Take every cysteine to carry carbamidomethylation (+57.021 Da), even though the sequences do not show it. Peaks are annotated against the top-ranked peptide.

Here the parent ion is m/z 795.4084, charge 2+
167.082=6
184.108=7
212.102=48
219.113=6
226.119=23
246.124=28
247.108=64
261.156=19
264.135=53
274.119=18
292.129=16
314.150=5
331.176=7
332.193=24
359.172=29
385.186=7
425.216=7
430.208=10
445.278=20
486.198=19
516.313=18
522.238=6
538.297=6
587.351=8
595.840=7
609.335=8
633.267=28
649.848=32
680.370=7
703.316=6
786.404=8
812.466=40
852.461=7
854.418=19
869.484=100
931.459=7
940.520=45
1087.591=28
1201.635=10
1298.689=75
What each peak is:
261.16,y2
332.19,y3
445.28,y4
516.31,y5
587.35,y6
812.47,y8
869.48,y9
940.52,y10
1087.59,y11
1201.64,y12
1298.69,y13
649.85,y13(2+)
292.13,b2
852.46,y9-NH3
274.12,b2-H2O
486.20,b4-NH3
633.27,b5-NH3
703.32,b6-H2O
264.14,a2
786.40,p-H2O(2+)
184.11,PN-CO internal
212.10,PN internal
219.11,FA internal
226.12,PQ internal
359.17,PNF internal
430.21,PNFA internal
522.24,YPNF internal
Peptide matches:
1. QYPNFAGPQAALANK (99%)
Modifications: none | Mass error: +1.5 ppm | Explained intensity: 80% | Bonds covered: 11 of 14 | Observed mass: 1588.802 Da

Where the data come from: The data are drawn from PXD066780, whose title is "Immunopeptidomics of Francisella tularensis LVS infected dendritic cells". Protease: none. Acquisition was done on Q Exactive.